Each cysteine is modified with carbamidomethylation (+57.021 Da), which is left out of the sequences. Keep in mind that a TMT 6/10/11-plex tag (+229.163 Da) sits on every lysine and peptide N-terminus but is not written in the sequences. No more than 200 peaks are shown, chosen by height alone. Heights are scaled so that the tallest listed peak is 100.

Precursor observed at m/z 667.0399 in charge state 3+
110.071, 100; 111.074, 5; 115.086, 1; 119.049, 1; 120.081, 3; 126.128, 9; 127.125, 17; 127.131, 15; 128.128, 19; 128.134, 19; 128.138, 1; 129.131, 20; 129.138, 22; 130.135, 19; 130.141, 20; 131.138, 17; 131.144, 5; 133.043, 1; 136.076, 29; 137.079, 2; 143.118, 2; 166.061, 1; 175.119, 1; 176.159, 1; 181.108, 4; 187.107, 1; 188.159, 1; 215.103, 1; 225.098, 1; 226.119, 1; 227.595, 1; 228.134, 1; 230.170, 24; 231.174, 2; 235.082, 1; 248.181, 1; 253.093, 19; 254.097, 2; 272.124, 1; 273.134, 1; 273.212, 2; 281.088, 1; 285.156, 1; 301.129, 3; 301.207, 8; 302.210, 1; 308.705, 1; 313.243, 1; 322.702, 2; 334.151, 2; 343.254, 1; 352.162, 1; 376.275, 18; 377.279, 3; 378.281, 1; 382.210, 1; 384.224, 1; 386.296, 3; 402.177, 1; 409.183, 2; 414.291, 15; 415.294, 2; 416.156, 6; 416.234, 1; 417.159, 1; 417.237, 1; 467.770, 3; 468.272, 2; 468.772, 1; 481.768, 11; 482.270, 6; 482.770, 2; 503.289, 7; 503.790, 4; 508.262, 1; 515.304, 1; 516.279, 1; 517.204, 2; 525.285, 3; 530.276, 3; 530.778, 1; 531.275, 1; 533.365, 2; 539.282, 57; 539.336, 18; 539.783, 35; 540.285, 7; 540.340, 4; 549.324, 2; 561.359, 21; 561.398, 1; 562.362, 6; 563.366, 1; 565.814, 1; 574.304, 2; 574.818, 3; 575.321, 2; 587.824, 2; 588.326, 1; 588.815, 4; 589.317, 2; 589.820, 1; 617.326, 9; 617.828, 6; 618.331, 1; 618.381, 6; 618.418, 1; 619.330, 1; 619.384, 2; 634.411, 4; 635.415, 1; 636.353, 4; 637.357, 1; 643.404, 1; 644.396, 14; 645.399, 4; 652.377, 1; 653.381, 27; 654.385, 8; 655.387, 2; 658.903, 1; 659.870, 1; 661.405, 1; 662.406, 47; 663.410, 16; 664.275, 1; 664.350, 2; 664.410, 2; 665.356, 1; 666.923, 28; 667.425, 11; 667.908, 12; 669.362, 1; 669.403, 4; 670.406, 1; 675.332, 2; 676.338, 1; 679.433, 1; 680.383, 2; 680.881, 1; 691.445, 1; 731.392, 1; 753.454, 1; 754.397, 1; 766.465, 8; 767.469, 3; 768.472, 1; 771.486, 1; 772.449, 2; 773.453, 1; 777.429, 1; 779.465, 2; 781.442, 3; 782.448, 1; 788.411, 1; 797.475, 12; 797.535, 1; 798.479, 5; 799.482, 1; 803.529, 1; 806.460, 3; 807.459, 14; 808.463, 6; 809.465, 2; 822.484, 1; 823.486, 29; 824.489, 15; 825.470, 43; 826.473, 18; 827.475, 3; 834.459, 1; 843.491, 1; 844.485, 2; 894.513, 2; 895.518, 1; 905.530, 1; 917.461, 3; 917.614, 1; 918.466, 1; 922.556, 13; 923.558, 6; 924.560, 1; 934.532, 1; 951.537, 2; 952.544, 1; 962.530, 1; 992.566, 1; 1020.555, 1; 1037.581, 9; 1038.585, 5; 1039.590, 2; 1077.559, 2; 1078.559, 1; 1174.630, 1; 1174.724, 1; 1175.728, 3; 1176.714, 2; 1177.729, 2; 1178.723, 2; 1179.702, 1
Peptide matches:
1) AIFTYHDVGLNYK	high, 99%
Modifications: only the fixed ones
Monoisotopic mass: 1998.0980 Da
Termini: one end was not made by the enzyme
Ion assignments: y1 376.275 | y2 539.336 | y3 653.381 | y4 766.465 | y5 823.486 | y6 922.556 | y7 1037.581 | y8 1174.630 | y8++ 587.824 | y9++ 669.362 | b1 301.207 | b2 414.291 | b3 561.359 | b4 662.406 | b5 825.470 | b6 962.530 | b6++ 481.768 | b7 1077.559 | b7++ 539.282 | b8++ 588.815 | b9++ 617.326 | y3-NH3 636.353 | y5-NH3 806.460 | y6-NH3 905.530 | y7-NH3 1020.555 | b4-H2O 644.396 | b5-H2O 807.459 | b7-H2O++ 530.276 | a1 273.212 | a2 386.296 | a3 533.365 | a4 634.411 | a5 797.475 | a6 934.532 | int DV-CO 187.107 | int DV 215.103 | int HD-CO 225.098 | int LN 228.134 | int HD 253.093 | int DVG 272.124 | int YH-CO 273.134 | int GLN 285.156 | int YH 301.129 | int HDV 352.162 | int VGLN 384.224 | int TYH 402.177 | int HDVG 409.183 | int YHD 416.156 | int TYHD 517.204 | imm. H 110.071 | imm. F 120.081 | imm. Y 136.076 | whole tag 230.170 | reporter 126.128 | reporter 127.125 | reporter 127.131 | reporter 128.128 | reporter 128.134 | reporter 128.138 | reporter 129.131 | reporter 129.138 | reporter 130.135 | reporter 130.141 | reporter 131.138 | reporter 131.144 | imm. H 13C 111.074 | imm. Y 13C 137.079 | whole tag 13C 231.174 | int HD 13C 254.097 | b1 13C 302.210 | y1 13C 377.279 | y1 13C2 378.281 | b2 13C 415.294 | int YHD 13C 417.159 | b6++ 13C 482.270 | b6++ 13C2 482.770 | b7-H2O++ 13C 530.778 | b7-H2O++ 13C2 531.275 | b7++ 13C 539.783 | b7++ 13C2 540.285 | y2 13C 540.340 | b3 13C 562.362 | b3 13C2 563.366 | y8++ 13C 588.326 | b8++ 13C 589.317 | b8++ 13C2 589.820 | b9++ 13C 617.828 | b9++ 13C2 618.331 | a4 13C 635.415 | y3-NH3 13C 637.357 | b4-H2O 13C 645.399 | y3 13C 654.385 | y3 13C2 655.387 | b4 13C 663.410 | b4 13C2 664.410 | y4 13C 767.469 | y4 13C2 768.472 | a5 13C 798.479 | a5 13C2 799.482 | b5-H2O 13C 808.463 | b5-H2O 13C2 809.465 | y5 13C 824.489 | b5 13C 826.473 | b5 13C2 827.475 | y6 13C 923.558 | y6 13C2 924.560 | y7 13C 1038.585 | y7 13C2 1039.590 | b7 13C 1078.559

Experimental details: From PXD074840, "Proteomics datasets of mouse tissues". organism=Mus musculus. Sample conditions: strain: C57BL/6N; sex: male and female mixed in TMT set. Digestion: trypsin. The measurements used Orbitrap Exploris 240 as the mass spectrometer and HCD for fragmentation.